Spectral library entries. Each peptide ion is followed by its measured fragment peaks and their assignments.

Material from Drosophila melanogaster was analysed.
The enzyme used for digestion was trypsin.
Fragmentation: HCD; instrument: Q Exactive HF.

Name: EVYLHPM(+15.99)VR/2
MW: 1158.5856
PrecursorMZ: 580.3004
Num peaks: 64
84.0452 62 immonium E-H2O
86.0970 205 immonium L/I
101.0716 94
108.7361 60
110.0719 350 immonium H
120.0813 88
123.7166 57
129.1029 88
136.0759 335 immonium Y
147.1131 66
171.1496 999
175.1197 91 y1
199.1449 285
201.1239 385 a2
204.1347 93
218.8163 100
229.1185 258 b2
233.1648 98
249.1610 82
251.1022 93
251.1511 75
303.4891 197
313.1161 56
315.1665 117
328.1736 102 y5 2+
331.1250 56
333.1765 154
374.1709 98 b3-H2O
392.1810 221 b3
412.1855 114
414.2201 107
430.1920 157
432.2472 223
454.2772 413 y4-CH4SO
466.2421 132 y7 2+
511.2559 76
518.2766 773 y4
519.2723 65
529.2601 132
531.3128 284
539.2963 55
571.2966 88 precursor-H2O 2+
591.3393 387 y5-CH4SO
610.3198 84
611.3100 62
630.3799 165
630.4852 57
633.3318 101
655.3365 353 y5
704.4189 163 y6-CH4SO
731.4288 63
768.4211 186 y6
770.3815 228
845.4805 124
846.4712 61
862.4062 56
867.4857 165 y7-CH4SO
880.4207 69
931.4871 160 y7
932.4762 58
942.4932 68
943.4766 179
960.5037 648
1059.5619 94
Confidence: high

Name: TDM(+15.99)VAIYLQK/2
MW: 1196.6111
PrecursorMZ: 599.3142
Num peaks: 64
84.0452 136 immonium Q-NH3
86.0970 468 immonium L/I
96.3233 90
101.0717 135 immonium Q
102.0556 147
108.7387 96
110.0721 117
120.0815 106
129.0662 88
129.1027 183 y1-H2O
130.0870 156 y1-NH3
136.0761 191 immonium Y
141.0662 82
147.1132 267 y1
159.0765 313
164.7178 90
171.0764 167
173.0921 107
187.0715 428
189.0876 149 a2
201.0877 177
214.1191 103
217.0812 165 b2
217.1457 293
219.1169 246 int. M(+15.99)V-CO
247.1138 110 int. M(+15.99)V
257.1616 206 y2-H2O
258.1112 132
258.1463 233 y2-NH3
263.0704 182 int. DM(+15.99)
275.1720 258 y2
303.4880 417
346.1065 141 b3-H2O
348.1920 220 int. AIY
353.1814 92
364.1169 510 b3
381.2142 150
388.2574 281 y3
439.6013 93
447.2618 104 int. VAIY
459.2764 182
461.2765 92 int. AIYL
485.3597 93
534.2185 110 b5
551.3229 460 y4
558.3052 102
635.3116 97
664.4042 351 y5
665.3965 108
679.3499 98
707.3496 128
718.3895 170
735.4432 999 y6
782.3864 141
783.3763 91
809.4586 188
834.5109 530 y7
844.4856 83
848.4385 106
917.5401 121
980.6724 105
981.5299 181 y8
1009.5417 110
1032.5460 102
Confidence: high